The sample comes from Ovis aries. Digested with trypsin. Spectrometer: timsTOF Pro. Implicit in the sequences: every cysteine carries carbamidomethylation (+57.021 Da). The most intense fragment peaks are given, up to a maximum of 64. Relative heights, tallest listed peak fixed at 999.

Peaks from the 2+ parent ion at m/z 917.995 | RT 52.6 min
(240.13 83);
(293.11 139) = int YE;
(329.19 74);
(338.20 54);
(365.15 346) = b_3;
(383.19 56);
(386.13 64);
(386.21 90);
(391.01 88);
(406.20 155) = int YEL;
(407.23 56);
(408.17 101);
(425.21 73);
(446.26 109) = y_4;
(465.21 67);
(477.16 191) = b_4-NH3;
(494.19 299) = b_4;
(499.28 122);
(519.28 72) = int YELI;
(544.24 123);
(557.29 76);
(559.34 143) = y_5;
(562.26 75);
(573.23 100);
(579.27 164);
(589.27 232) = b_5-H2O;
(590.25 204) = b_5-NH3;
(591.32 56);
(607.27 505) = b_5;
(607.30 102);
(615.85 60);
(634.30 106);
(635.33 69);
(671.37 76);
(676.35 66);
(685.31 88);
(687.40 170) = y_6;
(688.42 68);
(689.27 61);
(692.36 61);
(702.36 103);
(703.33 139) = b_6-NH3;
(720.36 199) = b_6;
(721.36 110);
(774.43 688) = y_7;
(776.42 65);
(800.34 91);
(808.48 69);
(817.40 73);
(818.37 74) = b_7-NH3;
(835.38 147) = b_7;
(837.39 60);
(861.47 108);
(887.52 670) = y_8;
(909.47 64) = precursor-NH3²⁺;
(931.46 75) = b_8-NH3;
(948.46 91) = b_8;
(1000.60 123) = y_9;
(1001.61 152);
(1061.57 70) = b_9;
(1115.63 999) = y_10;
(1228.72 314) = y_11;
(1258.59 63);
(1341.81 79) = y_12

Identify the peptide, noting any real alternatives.
SNYELIDILSQLGIEK
Match confidence: secure, 99%